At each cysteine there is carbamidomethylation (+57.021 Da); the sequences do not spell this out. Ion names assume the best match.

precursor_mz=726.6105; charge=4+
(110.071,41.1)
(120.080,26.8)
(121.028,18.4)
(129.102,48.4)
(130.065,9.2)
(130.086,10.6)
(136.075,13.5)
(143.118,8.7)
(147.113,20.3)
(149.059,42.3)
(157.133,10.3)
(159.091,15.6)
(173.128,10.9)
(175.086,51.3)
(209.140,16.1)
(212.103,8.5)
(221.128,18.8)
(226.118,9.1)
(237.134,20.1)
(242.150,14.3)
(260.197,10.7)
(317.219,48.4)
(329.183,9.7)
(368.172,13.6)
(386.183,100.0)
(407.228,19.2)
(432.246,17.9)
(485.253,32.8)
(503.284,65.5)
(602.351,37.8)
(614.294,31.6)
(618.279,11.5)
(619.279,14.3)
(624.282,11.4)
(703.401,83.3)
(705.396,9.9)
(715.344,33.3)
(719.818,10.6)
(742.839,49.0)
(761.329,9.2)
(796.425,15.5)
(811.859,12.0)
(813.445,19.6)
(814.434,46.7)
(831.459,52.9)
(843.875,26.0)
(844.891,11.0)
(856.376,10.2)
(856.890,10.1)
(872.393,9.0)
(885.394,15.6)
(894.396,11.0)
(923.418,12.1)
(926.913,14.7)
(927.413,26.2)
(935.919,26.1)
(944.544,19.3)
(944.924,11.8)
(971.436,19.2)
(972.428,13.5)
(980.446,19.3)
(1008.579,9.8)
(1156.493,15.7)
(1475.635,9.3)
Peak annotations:
mz,ion
147.113,y1 +K
260.197,y2 +L
317.219,y3 +G
432.246,y4 +D
503.284,y5 +A
602.351,y6 +V
703.401,y7 +T
831.459,y8 +Q
944.544,y9 +I
386.183,b3 +TFH
485.253,b4 +V
614.294,b5 +E
715.344,b6 +T
742.839,b12²⁺
843.875,b13²⁺ +W[Oxidation]
894.396,b14²⁺ +T
944.924,b15²⁺ +T
980.446,b16²⁺ +A
129.102,y1-H2O
130.086,y1-NH3
813.445,y8-H2O
814.434,y8-NH3
407.228,y8-H2O²⁺
368.172,b3-H2O
885.394,b14-H2O²⁺
935.919,b15-H2O²⁺
971.436,b16-H2O²⁺
221.128,a2
209.140,int HV-CO
237.134,int HV
242.150,int IQ
329.183,int QTV
110.071,H immonium
120.080,F immonium
159.091,W immonium
Best match: TFHVETPEEREEW[Oxidation]TTAIQTVADGLK
Estimated confidence: probable
Molecular formula: C127H195N33O45
Monoisotopic mass: 2902.3985 Da
Precursor error: +5.0 ppm
Intensity explained: 72%
Species: Homo sapiens
Observed mass: 2902.413 Da
Order not fixed by the main ion series: T1-H3, P7-E12

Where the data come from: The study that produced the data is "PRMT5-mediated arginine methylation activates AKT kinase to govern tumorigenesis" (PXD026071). The biological material was derived from Homo sapiens. HA-AKT1 immunoprecipitated from transfected HEK293T cells, SDS-PAGE band excised, trypsin digested; EASY nLC 1200, C18 50 cm column, 180 min gradient; Orbitrap Fusion Lumos DDA with HCD; MaxQuant search. Recorded for this sample: strain: HEK293T; material: cells; genotype: HA-AKT1 overexpression; time: 48 h post transfection; extract: HA immunoprecipitation, AKT1 gel band. Protease for the digest: trypsin. Acquisition: HCD on Orbitrap Fusion Lumos.